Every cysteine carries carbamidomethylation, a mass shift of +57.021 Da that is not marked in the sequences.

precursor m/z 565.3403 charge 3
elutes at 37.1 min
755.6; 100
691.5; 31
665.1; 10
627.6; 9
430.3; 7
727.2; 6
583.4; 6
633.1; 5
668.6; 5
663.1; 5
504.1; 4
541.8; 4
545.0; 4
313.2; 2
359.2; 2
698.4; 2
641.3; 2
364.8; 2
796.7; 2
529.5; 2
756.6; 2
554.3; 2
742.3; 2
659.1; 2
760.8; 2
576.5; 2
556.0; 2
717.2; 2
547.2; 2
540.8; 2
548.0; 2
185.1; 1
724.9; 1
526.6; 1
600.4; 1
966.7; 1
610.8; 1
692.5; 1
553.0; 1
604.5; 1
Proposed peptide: AIGAGALNQAVKAVAIAR
Conf.: firm
Alternatives: nothing close
Modified residues: none
Elemental formula: C74H132N24O21
Monoisotopic mass: 1692.9999 Da
Mass error: -0.5 ppm
Protein: Stage V sporulation protein S (spoVS, P45693)
Position in protein: 33-50
Taxon: Bacillus subtilis
Measured neutral mass: 1692.999 Da
Specificity: one end was not made by the enzyme
Peak labels:
b4 313.2
y3 359.2
y7^2 364.8
y4 430.3
y16^3 504.1
y17^3 541.8
y12^2 627.6
b14^2 633.1
y13^2 663.1
y14^2 691.5
y15^2 727.2
y16^2 755.6

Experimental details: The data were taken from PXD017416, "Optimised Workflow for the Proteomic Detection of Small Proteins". Species of origin: Bacillus subtilis subsp. subtilis str. 168. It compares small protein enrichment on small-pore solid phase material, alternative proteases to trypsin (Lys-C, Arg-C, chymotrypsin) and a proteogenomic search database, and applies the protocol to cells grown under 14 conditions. Sample conditions: strain: 168 trp+; material: cells (intracellular proteins); extract: Arg-C digest; method: LTQ Orbitrap Elite, CID. Peptides were generated by digestion with trypsin. The peptide ions were fragmented by CID. MS2 resolution: low (0.5 m/z tolerance).